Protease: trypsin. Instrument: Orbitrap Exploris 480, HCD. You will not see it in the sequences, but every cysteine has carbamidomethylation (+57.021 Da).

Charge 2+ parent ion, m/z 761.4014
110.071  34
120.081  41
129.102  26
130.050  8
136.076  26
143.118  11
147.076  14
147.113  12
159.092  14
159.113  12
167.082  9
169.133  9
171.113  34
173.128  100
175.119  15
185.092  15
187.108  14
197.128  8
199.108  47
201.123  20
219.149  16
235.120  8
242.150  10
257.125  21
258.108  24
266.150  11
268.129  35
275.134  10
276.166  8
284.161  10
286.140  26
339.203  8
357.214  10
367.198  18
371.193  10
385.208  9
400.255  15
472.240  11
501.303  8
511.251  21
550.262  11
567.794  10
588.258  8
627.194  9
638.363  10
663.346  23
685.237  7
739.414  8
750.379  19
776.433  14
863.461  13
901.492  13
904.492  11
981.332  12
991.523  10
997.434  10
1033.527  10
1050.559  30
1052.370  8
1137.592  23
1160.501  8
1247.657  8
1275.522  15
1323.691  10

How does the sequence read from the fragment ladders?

The neutral mass of the precursor (m/z 761.4014, 2+) is 1520.788 Da.

Stepping through the y ions from the C-terminus, beginning from water plus a proton (19.018):
y1 147.076: +128.058 = Q
y2 275.134: +128.058 = Q
y4 501.303: +226.169 = possibly L/I + L/I
y5 638.363: +137.060 = H
y6 739.414: +101.051 = T
y? 1050.559: +311.145 = an open gap
y? 1137.592: +87.033 = S
y? 1323.691: +186.099 = a gap (could be W, or S + V, in either order)
Gap between the last y ion and the whole peptide (MH+): 198.10 = a gap (could be P + T, in either order)

b ladder, read from the N-terminal end, beginning with a proton (1.007):
b2 199.108: +198.101 = a gap (could be P + T, in either order)
b3 286.140: +87.032 = S
b4 385.208: +99.068 = V
b5 472.240: +87.032 = S
b? 1247.657: +775.417 = an open gap
From the final b ion to the whole peptide (MH+ minus water): 256.13 = possibly Q + Q

Sequence with mass gaps: [198.101]SVS[311.145]TH[226.169]QQ.

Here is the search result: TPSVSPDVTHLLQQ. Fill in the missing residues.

198.101: TP, 198.100 by calculation
311.145: PDV, 311.148 by calculation
226.169: LL, 226.168 by calculation
Its calculated mass is 1520.783 Da, and the precursor gives 1520.788.

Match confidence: almost certain
Peak assignments:
- 110.071: imm. H
- 130.050: y1-NH3
- 147.076: y1
- 171.113: a2
- 199.108: b2
- 257.125: y2-H2O
- 258.108: y2-NH3
- 266.150: int. PSV-H2O
- 268.129: b3-H2O
- 275.134: y2
- 284.161: int. PSV
- 286.140: b3
- 357.214: a4
- 367.198: b4-H2O
- 371.193: y3-NH3
- 385.208: b4
- 472.240: b5
- 501.303: y4
- 511.251: b10++
- 550.262: int. PDVTH
- 567.794: b11++
- 638.363: y5
- 663.346: int. PDVTHL
- 739.414: y6
- 1033.527: y9-NH3
- 1050.559: y9
- 1137.592: y10
- 1247.657: b12
- 1323.691: y12